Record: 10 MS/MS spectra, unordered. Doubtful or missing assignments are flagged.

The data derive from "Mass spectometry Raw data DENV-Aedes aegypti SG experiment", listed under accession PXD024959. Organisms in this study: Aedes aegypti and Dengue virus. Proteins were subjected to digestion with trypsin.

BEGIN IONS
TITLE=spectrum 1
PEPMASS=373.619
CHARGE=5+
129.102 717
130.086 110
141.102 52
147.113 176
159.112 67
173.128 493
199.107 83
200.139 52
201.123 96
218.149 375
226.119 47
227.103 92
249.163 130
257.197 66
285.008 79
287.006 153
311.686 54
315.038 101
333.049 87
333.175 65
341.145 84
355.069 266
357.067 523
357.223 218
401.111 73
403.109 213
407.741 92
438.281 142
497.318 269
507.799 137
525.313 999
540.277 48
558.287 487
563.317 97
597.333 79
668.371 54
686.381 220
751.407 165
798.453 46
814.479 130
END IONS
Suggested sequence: VSIRPAPETVKKPQDAK
How sure: high, 90%
Close rivals: none in contention
Marked peaks: y1-18 (129.102) | y5 (558.287) | y2 (218.149) | y6 (686.381) | int. SIR (357.223) | y1 (147.113) | b4-18 (438.281) | y9^2 (507.799) | y7 (814.479) | y1-17 (130.086) | y10-18^2 (563.317) | y2-17 (201.123) | y7^2 (407.741) | int. PQD (341.145) | a2 (159.112) | y3 (333.175) | y6-18 (668.371) | y2-18 (200.139) | y5-18 (540.277)

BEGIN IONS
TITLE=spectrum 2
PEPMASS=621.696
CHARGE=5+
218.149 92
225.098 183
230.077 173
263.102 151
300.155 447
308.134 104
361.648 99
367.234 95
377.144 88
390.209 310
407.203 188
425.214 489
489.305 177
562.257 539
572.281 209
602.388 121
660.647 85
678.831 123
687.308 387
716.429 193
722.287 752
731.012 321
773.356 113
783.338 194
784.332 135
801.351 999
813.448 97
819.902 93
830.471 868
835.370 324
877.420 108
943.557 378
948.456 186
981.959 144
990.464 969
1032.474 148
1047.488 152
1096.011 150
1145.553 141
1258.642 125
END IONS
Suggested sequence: HSTVFDNLPNPEDRKNYELLC[Carbamidomethyl]GDNTR
How sure: very high, 99%
Close rivals: none in contention
Marked peaks: b7 (801.351) | y16^2 (990.464) | y6 (722.287) | y5 (562.257) | b4 (425.214) | b6 (687.308) | y7 (835.370) | y18^3 (731.012) | y3 (390.209) | b5 (572.281) | b7-18 (783.338) | b4-18 (407.203) | y8 (948.456) | b2 (225.098) | int. DN (230.077) | y17^2 (1047.488) | int. FD (263.102) | y18^2 (1096.011) | y16-17^2 (981.959) | b7-17 (784.332) | a7 (773.356) | y14^2 (877.420) | b3-18 (308.134) | y6^2 (361.648) | y13^2 (819.902) | int. FDN (377.144) | y16^3 (660.647)

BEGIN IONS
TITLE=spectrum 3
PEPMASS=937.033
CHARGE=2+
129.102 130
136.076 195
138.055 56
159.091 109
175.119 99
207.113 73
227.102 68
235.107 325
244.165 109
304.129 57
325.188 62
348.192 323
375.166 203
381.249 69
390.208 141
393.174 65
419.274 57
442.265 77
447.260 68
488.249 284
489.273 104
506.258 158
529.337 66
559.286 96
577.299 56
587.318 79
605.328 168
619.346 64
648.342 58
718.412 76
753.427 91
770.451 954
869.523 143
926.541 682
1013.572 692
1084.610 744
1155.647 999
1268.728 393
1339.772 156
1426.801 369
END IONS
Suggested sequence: YALVSAIAASGVPALVQSR
How sure: very high, 99%
Close rivals: none in contention
Marked peaks: y12 (1155.647) | y7 (770.451) | y11 (1084.610) | y10 (1013.572) | y9 (926.541) | y13 (1268.728) | y15 (1426.801) | b2 (235.107) | b3 (348.192) | immonium Y (136.076) | b6 (605.328) | y14 (1339.772) | y8 (869.523) | y3 (390.208) | y4 (489.273) | y1 (175.119) | y7-17 (753.427) | b6-18 (587.318) | b7 (718.412) | a2 (207.113) | int. VPAL (381.249) | b4 (447.260) | int. GVPA (325.188)

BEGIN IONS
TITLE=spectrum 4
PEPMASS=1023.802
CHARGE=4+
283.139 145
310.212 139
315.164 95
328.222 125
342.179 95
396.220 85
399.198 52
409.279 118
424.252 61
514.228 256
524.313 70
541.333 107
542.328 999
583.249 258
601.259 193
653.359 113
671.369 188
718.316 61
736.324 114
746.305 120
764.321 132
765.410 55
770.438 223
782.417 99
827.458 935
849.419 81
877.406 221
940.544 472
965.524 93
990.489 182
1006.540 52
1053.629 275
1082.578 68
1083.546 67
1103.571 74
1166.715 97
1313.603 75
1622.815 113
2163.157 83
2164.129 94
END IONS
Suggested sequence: LITVNPIVTEKDSPVNIEAEPPFGDSYIIIGVEPGQLK
How sure: high, 90%
Close rivals: none in contention
Marked peaks: y5 (542.328) | y8 (827.458) | y9 (940.544) | y10 (1053.629) | int. PPFGD (514.228) | y7 (770.438) | int. PPFGDS (601.259) | y6 (671.369) | int. PGQ (283.139) | b3-18 (310.212) | b3 (328.222) | b4-18 (409.279) | y6-18 (653.359) | b5 (541.333) | y11 (1166.715) | int. TVN (315.164) | int. PPF (342.179) | y18^2 (965.524) | int. PGQL (396.220) | b20 (2163.157) | b5-17 (524.313) | int. VNPI (424.252)

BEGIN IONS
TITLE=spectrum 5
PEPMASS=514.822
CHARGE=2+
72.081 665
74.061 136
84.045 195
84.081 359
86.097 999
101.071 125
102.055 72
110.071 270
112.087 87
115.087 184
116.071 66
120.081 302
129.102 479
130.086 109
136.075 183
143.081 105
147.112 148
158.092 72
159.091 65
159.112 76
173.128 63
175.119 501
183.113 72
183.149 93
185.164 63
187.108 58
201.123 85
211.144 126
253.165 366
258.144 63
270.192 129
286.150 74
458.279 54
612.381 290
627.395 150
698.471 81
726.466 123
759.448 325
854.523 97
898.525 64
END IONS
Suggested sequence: IRFPLVQR
How sure: very high, 99%
Close rivals: none in contention
Marked peaks: immonium L/I (86.097) | immonium V (72.081) | y1 (175.119) | b2-17 (253.165) | y6 (759.448) | immonium F (120.081) | y5 (612.381) | immonium Q-17 (84.045) | b5 (627.395) | b2 (270.192) | int. PL (211.144) | immonium Q (101.071) | b6 (726.466) | b7 (854.523) | int. PL-28 (183.149) | immonium R-17 (112.087) | a6 (698.471) | y2-17 (286.150) | y1-17 (158.092) | y7-17 (898.525) | y7^2 (458.279)

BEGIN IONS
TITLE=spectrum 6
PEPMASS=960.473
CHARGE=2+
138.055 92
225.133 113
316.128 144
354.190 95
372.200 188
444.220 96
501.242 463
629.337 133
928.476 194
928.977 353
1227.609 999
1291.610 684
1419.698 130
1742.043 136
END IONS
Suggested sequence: GKWEKPFEM[Oxidation]KHTTER
How sure: low, 60%
Close rivals: anything else (low, 40%)
Marked peaks: y10-64 (1227.609) | y10 (1291.610) | b4 (501.242) | prec-64^2 iso1 (928.977) | prec-64^2 (928.476) | b3 (372.200) | int. WE (316.128) | b5 (629.337) | y11 (1419.698) | int. KWE (444.220) | b3-18 (354.190)

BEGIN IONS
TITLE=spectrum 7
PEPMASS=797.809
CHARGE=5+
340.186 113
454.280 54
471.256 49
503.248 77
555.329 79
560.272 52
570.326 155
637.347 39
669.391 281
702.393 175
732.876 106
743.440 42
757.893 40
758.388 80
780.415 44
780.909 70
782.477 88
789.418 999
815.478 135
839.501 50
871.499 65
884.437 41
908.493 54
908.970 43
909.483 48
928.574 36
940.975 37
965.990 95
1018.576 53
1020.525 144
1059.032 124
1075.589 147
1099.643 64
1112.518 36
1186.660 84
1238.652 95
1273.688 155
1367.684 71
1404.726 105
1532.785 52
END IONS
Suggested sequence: KQDVVVLGSQEGAM[Oxidation]HTALTGATEIQMSSGNLLFTGHLK
How sure: very low, 25%
Close rivals: KQDVVVLGSQEGAM[Oxidation]HTALTGATEIQMSSGNILFTGHLK (very low, 25%); KQDVVVIGSQEGAM[Oxidation]HTALTGATEIQMSSGNLLFTGHLK (very low, 25%); KQDVVVLGSQEGAMHTALTGSTEIQMSSGNLLFTGHLK (very low, 10%)
Marked peaks (best match): b6 (669.391) | y6 (702.393) | y12 (1273.688) | b5 (570.326) | y7 (815.478) | y13 (1404.726) | b7 (782.477) | y11 (1186.660) | y14-17^2 (758.388) | y5 (555.329) | y10 (1099.643) | y4 (454.280) | y14 (1532.785) | b8 (839.501) | b4 (471.256) | b17^2 (884.437) | y14-18^2 (757.893) | y12^2 (637.347) | b18^2 (940.975) | y8 (928.574)

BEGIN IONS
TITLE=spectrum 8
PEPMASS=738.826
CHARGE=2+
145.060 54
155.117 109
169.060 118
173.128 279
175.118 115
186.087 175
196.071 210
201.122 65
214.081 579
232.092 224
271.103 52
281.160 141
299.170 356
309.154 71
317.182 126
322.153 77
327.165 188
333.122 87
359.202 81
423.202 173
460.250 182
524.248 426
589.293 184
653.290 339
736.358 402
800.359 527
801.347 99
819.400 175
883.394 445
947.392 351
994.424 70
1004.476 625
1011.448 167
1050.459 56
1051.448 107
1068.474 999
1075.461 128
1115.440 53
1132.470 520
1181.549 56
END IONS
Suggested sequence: GSSIGQM[Oxidation]FETTM[Oxidation]R
How sure: very high, 99%
Close rivals: none in contention
Marked peaks: y9-64 (1068.474) | b3-18 (214.081) | y6 (800.359) | y9 (1132.470) | y7-64 (883.394) | y4 (524.248) | y6-64 (736.358) | int. IGQ (299.170) | y7 (947.392) | y5 (653.290) | int. SI-28 (173.128) | b3 (232.092) | b4-18 (327.165) | y5-64 (589.293) | y4-64 (460.250) | int. GQ (186.087) | y3 (423.202) | y8-64 (1011.448) | y8 (1075.461) | y1 (175.118) | int. GQM[Oxidation] (333.122) | y3-64 (359.202) | y2 (322.153) | int. SI (201.122) | b2 (145.060) | y9-17 (1115.440)

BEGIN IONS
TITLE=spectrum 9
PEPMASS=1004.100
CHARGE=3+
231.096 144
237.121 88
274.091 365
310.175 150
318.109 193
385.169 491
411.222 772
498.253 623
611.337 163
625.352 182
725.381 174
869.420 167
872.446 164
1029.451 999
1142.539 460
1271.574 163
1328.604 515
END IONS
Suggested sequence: TEDGVNMC[Carbamidomethyl]TLMAMDLGELC[Carbamidomethyl]EDTITYK
How sure: low, 45%
Close rivals: TEDGVNMC[Carbamidomethyl]TLMAMDLGELC[Carbamidomethyl]EDTLTYK (low, 45%)
I/L variants: identical fragment masses.
Marked peaks (best match): y8 (1029.451) | y3 (411.222) | y11 (1328.604) | y9 (1142.539) | int. AMD (318.109) | y5 (625.352) | y7 (869.420) | y10 (1271.574) | y2 (310.175) | b2 (231.096)

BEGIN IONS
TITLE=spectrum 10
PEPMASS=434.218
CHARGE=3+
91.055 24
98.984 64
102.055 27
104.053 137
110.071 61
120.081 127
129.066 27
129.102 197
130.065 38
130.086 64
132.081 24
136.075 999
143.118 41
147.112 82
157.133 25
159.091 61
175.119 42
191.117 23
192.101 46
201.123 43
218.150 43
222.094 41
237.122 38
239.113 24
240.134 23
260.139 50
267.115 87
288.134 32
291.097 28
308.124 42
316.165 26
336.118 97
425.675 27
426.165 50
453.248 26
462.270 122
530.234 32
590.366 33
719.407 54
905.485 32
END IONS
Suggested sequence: MYTWEKPFAK
How sure: very high, 99%
Close rivals: none in contention
Marked peaks: immonium Y (136.075) | y1-18 (129.102) | immonium M (104.053) | immonium F (120.081) | y4 (462.270) | a2 (267.115) | y1 (147.112) | y1-17 (130.086) | immonium W (159.091) | y6 (719.407) | int. TW-28 (260.139) | y2 (218.150) | y2-17 (201.123) | y5 (590.366) | y7 (905.485) | int. TW (288.134) | immonium E (102.055) | y7^2 (453.248) | int. PFA (316.165)